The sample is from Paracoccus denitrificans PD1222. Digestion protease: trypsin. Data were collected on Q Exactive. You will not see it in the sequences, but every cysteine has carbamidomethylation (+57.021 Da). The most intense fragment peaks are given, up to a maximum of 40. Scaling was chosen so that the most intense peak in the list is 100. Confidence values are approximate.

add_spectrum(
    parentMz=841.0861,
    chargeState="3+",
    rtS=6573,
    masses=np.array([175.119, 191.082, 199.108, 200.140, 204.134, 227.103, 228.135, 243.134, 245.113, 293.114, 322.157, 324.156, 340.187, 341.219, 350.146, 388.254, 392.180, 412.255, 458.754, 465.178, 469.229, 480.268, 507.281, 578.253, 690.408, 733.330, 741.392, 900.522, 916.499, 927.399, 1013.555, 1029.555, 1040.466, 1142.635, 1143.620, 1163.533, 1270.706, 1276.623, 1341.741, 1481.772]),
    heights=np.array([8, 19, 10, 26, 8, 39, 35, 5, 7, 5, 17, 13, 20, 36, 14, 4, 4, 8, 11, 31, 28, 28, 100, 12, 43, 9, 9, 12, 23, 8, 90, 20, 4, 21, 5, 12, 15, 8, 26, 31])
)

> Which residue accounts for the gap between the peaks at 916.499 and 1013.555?
Spacing 97.056 -> proline (P), residue mass 97.053.

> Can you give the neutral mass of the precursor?
Applying (m/z − 1.00728) × 3 yields 2520.236 Da.

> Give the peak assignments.
- 175.119: y1
- 480.268: y4
- 690.408: y6
- 916.499: y8
- 458.754: y8 2+
- 1013.555: y9
- 507.281: y9 2+
- 1481.772: y13
- 741.392: y13 2+
- 350.146: b2
- 465.178: b3
- 927.399: b7
- 1040.466: b8
- 322.157: a2
- 199.108: int. PE-CO
- 227.103: int. PE
- 243.134: int. EL
- 293.114: int. YE
- 324.156: int. EPP
- 340.187: int. IPE
- 392.180: int. DLY
- 469.229: int. PELE

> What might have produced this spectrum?
1. YWDLYEGIPELEPPEPIPHAR | 99%
Probably mixed in: NLIAQLEAEQIAALGK/2 at m/z 841.48, with y2 204.134, b2 228.135, b3 341.219, y4 388.254, b4 412.255, y9 900.522, y10 1029.555, y12 1270.706, y13 1341.741